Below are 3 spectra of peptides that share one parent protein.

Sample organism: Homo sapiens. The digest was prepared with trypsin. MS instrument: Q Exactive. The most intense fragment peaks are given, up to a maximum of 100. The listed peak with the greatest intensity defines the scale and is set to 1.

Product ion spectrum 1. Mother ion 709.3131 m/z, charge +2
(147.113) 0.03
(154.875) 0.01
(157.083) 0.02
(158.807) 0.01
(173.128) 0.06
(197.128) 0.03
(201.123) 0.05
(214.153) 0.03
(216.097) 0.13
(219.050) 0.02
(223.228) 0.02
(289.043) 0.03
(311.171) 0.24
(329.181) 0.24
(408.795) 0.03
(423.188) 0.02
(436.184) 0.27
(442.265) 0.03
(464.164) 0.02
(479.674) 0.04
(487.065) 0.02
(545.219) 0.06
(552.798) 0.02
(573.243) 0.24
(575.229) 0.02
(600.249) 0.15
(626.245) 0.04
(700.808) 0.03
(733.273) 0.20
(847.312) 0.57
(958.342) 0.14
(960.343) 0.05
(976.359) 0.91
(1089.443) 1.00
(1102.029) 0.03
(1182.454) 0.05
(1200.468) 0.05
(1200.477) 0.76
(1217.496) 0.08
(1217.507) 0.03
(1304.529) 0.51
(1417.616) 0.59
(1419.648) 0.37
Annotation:
m/z 147.113: y1
m/z 173.128: a2
m/z 201.123: b2
m/z 216.097: internal-SQ
m/z 311.171: b3-H2O
m/z 329.181: b3
m/z 436.184: y3
m/z 442.265: b4
m/z 479.674: y7-H2O++
m/z 545.219: y8++
m/z 573.243: y4
m/z 600.249: y9-H2O++
m/z 733.273: y5
m/z 847.312: y6
m/z 958.342: y7-H2O
m/z 976.359: y7
m/z 1089.443: y8
m/z 1200.477: y9-NH3
m/z 1217.507: y9
m/z 1304.529: y10
m/z 1417.616: precursor
What it could be:
1. LSQLENC[Carbamidomethyl]HC[Carbamidomethyl]EK - 99%

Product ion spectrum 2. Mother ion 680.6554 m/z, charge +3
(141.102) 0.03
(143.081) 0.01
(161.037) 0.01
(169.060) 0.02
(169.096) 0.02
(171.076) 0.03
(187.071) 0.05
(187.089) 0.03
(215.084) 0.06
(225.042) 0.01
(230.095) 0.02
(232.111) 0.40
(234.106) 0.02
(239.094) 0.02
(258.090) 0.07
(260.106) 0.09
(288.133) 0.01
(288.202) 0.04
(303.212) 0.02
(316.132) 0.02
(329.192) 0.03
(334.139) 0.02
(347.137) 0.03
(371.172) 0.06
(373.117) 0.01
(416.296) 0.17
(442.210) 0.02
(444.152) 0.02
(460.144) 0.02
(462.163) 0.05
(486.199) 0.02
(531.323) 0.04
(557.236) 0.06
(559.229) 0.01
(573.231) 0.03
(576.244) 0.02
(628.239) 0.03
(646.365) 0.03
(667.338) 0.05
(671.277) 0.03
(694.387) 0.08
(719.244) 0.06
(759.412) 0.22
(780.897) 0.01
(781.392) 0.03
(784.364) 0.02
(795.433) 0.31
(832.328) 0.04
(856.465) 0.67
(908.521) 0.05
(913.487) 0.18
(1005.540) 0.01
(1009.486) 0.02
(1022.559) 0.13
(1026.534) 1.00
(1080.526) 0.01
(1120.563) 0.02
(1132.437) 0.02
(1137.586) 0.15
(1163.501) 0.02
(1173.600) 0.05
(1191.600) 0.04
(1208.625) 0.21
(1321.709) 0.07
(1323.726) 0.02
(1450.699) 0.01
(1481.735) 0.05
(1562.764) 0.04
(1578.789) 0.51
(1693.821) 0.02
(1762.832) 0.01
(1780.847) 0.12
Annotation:
m/z 187.071: internal-AD
m/z 230.095: internal-PC[Carbamidomethyl]-CO
m/z 232.111: a2
m/z 258.090: internal-PC[Carbamidomethyl]
m/z 260.106: b2
m/z 303.212: y2
m/z 347.137: b3
m/z 371.172: internal-PC[Carbamidomethyl]L
m/z 373.117: internal-DPC[Carbamidomethyl]
m/z 416.296: y3
m/z 442.210: internal-PC[Carbamidomethyl]LA
m/z 444.152: b4-H2O
m/z 462.163: b4
m/z 486.199: internal-DPC[Carbamidomethyl]L
m/z 531.323: y4
m/z 557.236: internal-PC[Carbamidomethyl]LAD
m/z 671.277: internal-PC[Carbamidomethyl]LADN
m/z 694.387: y5
m/z 719.244: b6
m/z 780.897: y13-H2O++
m/z 781.392: y13-NH3++
m/z 795.433: y6
m/z 832.328: b7
m/z 908.521: y7
m/z 1005.540: y8-NH3
m/z 1022.559: y8
m/z 1120.563: y9-NH3
m/z 1132.437: b10
m/z 1137.586: y9
m/z 1191.600: y10-NH3
m/z 1208.625: y10
m/z 1321.709: y11
m/z 1481.735: y12
m/z 1578.789: y13
m/z 1693.821: y14
m/z 1762.832: y15-H2O
m/z 1780.847: y15
What it could be:
1. C[Carbamidomethyl]VSDPC[Carbamidomethyl]LADNITYDIRK - 99%

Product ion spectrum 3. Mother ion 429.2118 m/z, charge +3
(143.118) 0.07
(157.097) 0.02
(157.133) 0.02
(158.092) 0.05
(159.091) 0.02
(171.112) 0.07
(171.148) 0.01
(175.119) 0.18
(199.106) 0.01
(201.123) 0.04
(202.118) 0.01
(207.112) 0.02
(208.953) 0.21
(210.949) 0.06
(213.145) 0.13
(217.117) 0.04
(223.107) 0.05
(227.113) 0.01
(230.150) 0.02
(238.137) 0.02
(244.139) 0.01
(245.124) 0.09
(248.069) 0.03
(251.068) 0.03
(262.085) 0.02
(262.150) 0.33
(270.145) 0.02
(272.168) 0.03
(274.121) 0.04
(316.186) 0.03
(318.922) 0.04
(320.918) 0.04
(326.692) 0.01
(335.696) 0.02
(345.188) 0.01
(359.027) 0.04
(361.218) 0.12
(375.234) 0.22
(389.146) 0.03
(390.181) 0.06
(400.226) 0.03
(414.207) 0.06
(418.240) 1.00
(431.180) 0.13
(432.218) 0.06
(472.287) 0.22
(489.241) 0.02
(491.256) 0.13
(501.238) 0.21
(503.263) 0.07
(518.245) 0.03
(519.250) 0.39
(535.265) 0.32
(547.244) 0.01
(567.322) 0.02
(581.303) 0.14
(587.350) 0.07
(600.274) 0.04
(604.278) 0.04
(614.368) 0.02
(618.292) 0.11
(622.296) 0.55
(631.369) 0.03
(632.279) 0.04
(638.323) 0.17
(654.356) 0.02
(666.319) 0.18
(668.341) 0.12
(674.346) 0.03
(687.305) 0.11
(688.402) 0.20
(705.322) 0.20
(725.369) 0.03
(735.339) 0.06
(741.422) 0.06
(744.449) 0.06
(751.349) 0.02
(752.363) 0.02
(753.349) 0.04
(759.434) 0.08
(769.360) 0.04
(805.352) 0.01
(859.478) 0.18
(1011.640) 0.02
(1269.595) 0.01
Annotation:
m/z 158.092: y1-NH3
m/z 175.119: y1
m/z 230.150: b2
m/z 244.139: y2-H2O
m/z 245.124: y2-NH3
m/z 262.150: y2
m/z 361.218: y3
m/z 389.146: internal-C[Carbamidomethyl]LD
m/z 390.181: b3
m/z 400.226: y4-H2O
m/z 418.240: y4
m/z 503.263: b4
m/z 581.303: y5
m/z 600.274: b5-H2O
m/z 618.292: b5
m/z 668.341: y6
m/z 687.305: b6-H2O
m/z 705.322: b6
What it could be:
1. KTC[Carbamidomethyl]LDSYGVSR - 99%

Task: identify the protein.
Protein kinase C-binding protein NELL1 (NELL1, Q92832).

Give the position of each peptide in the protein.
LSQLENCHCEK (261-271), CVSDPCLADNITYDIRK (749-765), KTCLDSYGVSR (765-775).

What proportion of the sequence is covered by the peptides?
Residue count: 38 covered of 810 total (5%).